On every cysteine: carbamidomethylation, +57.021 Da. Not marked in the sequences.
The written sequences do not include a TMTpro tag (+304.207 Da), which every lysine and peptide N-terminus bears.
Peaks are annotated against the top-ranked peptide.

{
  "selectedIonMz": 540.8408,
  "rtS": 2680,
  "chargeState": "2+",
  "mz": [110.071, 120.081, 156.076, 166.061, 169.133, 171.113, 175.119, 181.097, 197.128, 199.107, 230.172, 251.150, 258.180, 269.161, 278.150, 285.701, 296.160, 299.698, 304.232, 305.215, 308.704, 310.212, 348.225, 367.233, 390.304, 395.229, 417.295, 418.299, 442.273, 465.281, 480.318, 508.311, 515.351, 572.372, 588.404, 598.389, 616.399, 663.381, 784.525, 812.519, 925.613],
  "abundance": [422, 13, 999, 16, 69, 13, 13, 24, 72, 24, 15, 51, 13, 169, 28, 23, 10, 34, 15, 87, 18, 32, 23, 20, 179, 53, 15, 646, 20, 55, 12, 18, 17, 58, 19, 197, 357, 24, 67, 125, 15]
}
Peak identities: 156.08 y(1) | 269.16 y(2) | 465.28 y(4) | 663.38 y(6) | 418.30 b(1) | 515.35 b(2) | 616.40 b(3) | 812.52 b(5) | 251.15 y(2)-H2O | 598.39 b(3)-H2O | 390.30 a(1) | 588.40 a(3) | 784.53 a(5) | 169.13 PV-CO internal | 171.11 PT-CO internal | 181.10 PT-H2O internal | 197.13 PV internal | 199.11 PT internal | 278.15 PTP-H2O internal | 296.16 PTP internal | 310.21 PVI internal | 395.23 PTPV internal | 508.31 PTPVI internal | 110.07 imm. H | 305.22 whole tag
ID: IPTPVIH, probability 0.95
PTMs: only the fixed ones; Explained intensity: 92%; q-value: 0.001; Organism: Homo sapiens; Observed mass: 1079.667 Da

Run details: The origin of the sample is Homo sapiens. Sample details: material: cells. Proteolytic enzyme: trypsin. For these spectra the fragmentation method was HCD.